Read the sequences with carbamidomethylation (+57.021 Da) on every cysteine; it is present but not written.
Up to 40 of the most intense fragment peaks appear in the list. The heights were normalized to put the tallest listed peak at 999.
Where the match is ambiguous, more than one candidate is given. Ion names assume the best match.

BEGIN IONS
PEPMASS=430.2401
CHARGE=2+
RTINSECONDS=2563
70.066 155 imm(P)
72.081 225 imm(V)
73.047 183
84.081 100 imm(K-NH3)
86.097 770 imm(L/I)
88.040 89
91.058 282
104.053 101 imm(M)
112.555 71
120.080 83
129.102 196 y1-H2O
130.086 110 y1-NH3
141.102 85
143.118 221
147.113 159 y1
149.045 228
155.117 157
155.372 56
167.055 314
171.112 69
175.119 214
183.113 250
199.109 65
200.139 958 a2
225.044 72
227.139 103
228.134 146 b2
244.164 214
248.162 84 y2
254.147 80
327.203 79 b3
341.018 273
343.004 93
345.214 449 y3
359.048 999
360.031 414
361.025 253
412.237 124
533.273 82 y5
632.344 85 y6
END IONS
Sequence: NIVGMPTK 99%
PTMs: none
Elemental formula: C37H66N10O11S
Bonds covered: 5 of 7
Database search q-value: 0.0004
Source protein: Iron-compound ABC transporter, iron-compound-binding protein (SP_1872, A0A0H2URK5)
Residues: 79-86
Stretches of unproven order: N1-I2, G4-M5

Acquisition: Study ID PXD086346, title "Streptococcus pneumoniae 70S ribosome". Species of origin: Streptococcus pneumoniae TIGR4. Conditions of this sample: strain: TIGR4; material: purified 70S ribosome; extract: in-gel trypsin digest, three gel slices. Enzyme used for proteolysis: trypsin. Instrument: Q Exactive HF.